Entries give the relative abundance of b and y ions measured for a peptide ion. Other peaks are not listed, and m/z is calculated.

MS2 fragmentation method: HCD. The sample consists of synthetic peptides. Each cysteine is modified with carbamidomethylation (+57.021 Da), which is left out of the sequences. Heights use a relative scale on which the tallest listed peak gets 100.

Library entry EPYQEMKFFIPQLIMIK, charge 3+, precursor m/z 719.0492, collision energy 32
842.5168  100 [y7]
421.7621  51 [y7++]
147.1128  15 [y1]
617.4055  12 [y5]
745.4641  12 [y6]
504.3214  9 [y4]
391.2374  9 [y3]
955.6009  6 [y8]
260.1969  6 [y2]
1200.5394  5 [b9]
518.2245  4 [b4]
1102.6693  4 [y9]
647.2672  4 [b5]
1249.7377  3 [y10]

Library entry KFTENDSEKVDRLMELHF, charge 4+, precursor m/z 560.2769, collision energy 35
166.0863  100 [y1]
303.1452  64 [y2]
580.3000  16 [y9++]
276.1707  14 [b2]
654.9791  13 [y16+++]
416.2292  13 [y3]
866.9198  12 [y14++]
644.3475  11 [y10++]
501.9257  11 [y12+++]
752.3848  8 [y12++]
735.3308  8 [b6]
911.9356  8 [b15++]
473.2524  6 [y7++]
530.7659  6 [y8++]
704.0018  6 [y17+++]
931.4411  6 [y15++]
608.2928  5 [b15+++]
545.2719  5 [y4]
981.9649  5 [y16++]
506.2609  5 [b4]
968.4777  5 [b16++]
708.8688  4 [y11++]
809.8983  4 [y13++]
377.2183  4 [b3]
621.2965  4 [y15+++]
429.9008  4 [y10+++]
578.2823  3 [y14+++]
540.2679  3 [y13+++]
620.3038  3 [b5]
676.3123  2 [y5]
645.9875  2 [b16+++]
822.3629  2 [b7]
945.4975  2 [y7]
789.3964  2 [y6]
483.9038  1 [b12+++]
1060.5244  1 [y8]
847.4143  1 [b14++]
368.1690  1 [b6++]
725.3521  1 [b12++]
472.9150  1 [y11+++]
1159.5929  1 [y9]
565.2786  1 [b14+++]
411.6851  1 [b7++]

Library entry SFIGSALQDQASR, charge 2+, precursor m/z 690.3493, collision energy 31
1032.5068  100 [y10]
235.1077  75 [b2]
817.4163  47 [y7]
704.3322  41 [y6]
888.4534  28 [y8]
975.4854  26 [y9]
576.2736  23 [y5]
1145.5909  22 [y11]
461.2467  19 [y4]
573.2991  14 [y11++]
348.1918  9 [b3]
333.1881  8 [y3]
262.1510  8 [y2]
175.1190  7 [y1]
405.2133  7 [b4]
488.2463  4 [y9++]
563.2824  4 [b6]
516.7571  3 [y10++]
352.6697  2 [y6++]
492.2453  2 [b5]
676.3665  2 [b7]

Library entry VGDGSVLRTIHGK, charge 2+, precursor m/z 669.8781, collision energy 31
534.3196  100 [y10++]
204.1343  68 [y2]
998.5629  68 [b10]
1135.6218  55 [b11]
341.1932  51 [y3]
620.3439  39 [y12++]
568.3146  34 [b11++]
147.1128  30 [y1]
596.8253  25 [b12++]
591.8331  24 [y11++]
824.5101  16 [y7]
923.5785  12 [y8]
711.4260  11 [y6]
1010.6105  10 [y9]
885.4789  9 [b9]
784.4312  9 [b8]
1067.6320  8 [y10]
272.1241  7 [b3]
1239.6804  7 [y12]
157.0972  7 [b2]